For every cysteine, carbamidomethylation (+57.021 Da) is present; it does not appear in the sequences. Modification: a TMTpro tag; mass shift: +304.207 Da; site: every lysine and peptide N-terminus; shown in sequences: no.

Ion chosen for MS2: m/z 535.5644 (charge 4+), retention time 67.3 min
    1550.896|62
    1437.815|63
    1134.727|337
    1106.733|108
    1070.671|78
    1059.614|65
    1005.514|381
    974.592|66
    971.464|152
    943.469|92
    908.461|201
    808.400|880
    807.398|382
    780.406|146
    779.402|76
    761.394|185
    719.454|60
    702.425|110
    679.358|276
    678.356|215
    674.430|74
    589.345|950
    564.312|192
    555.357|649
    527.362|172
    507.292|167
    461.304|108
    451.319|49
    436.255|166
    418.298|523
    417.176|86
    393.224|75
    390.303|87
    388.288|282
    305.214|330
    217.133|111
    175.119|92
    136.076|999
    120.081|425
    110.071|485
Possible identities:
#1 LHFKPFGDPVFAR (prob. 99%)
Calculated monoisotopic mass: 2138.2286 Da; Mass error: -0.1 ppm; Matched intensity: 54%; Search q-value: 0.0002; Observed mass: 2138.228 Da; Residues the ladder does not order: G7-D8, P9-V10, F11-A12
Ion assignments: 110.071 imm H, 120.081 imm F, 175.119 y1, 305.214 intact tag, 390.303 a1, 393.224 y3, 417.176 internal PFGD, 418.298 b1, 527.362 a2, 555.357 b2, 589.345 y5, 674.430 a3, 702.425 b3, 761.394 y7, 908.461 y8, 1005.514 y9, 1106.733 a4, 1134.727 b4, 1437.815 y10, 1550.896 b8

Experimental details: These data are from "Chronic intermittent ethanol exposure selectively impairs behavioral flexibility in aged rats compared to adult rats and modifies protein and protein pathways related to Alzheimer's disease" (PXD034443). The sample analysed here came from Rattus norvegicus. Recorded for this sample: material: hippocampus; time: aged (70 weeks old at start); tmt mix: ethanol gavage and water gavage rats; fraction: 24. Cleavage enzyme: trypsin. Tandem mass spectra were obtained on Q Exactive HF.